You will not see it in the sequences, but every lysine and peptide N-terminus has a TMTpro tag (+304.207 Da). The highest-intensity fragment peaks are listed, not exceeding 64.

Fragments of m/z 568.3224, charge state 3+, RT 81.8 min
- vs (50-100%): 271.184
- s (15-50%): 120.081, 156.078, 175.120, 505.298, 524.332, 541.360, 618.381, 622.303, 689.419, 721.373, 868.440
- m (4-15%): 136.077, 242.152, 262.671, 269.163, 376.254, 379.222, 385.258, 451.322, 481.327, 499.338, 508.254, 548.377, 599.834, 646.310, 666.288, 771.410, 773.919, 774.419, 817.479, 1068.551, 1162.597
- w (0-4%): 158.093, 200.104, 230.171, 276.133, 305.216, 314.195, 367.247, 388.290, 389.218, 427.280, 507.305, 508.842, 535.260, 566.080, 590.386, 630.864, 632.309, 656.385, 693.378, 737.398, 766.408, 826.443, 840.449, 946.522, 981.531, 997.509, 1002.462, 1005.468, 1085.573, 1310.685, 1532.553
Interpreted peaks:
175.120: y(1) +R
541.360: y(4) +PLR
271.184: y(4) 2+
656.385: y(5) +D
379.222: y(6) 2+ +T
1085.573: y(9) +AQE
599.834: y(10) 2+ +L
376.254: b(1) +A
505.298: b(2) +E
618.381: b(3) +L
689.419: b(4) +A
817.479: b(5) +Q
946.522: b(6) +E
1162.597: b(8) +TD
158.093: y(1)-NH3
314.195: y(2)-NH3
427.280: y(3)-NH3
524.332: y(4)-NH3
262.671: y(4)-NH3 2+
997.509: y(8)-NH3
1068.551: y(9)-NH3
1310.685: y(11)-NH3
590.386: a(3)
200.104: int. AQ
367.247: int. PLR
305.216: cleaved tag
Interpretation: AELAQETDPLRR (99%)
Error: +7.0 ppm
Matched intensity: 55%
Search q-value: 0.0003
From protein: DNA polymerase delta catalytic subunit (Pold1, P52431)
Organism: Mus musculus
Order not fixed by the main ion series: P9-R11

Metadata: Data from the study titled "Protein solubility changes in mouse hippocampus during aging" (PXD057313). The sample originates from Mus musculus. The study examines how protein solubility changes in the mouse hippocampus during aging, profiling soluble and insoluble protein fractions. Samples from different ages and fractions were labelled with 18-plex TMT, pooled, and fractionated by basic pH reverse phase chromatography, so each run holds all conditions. The sample: run type: fraction series; material: hippocampus; fraction: 27. Digestion protease: trypsin. Recorded with HCD fragmentation (instrument: Orbitrap Exploris 480).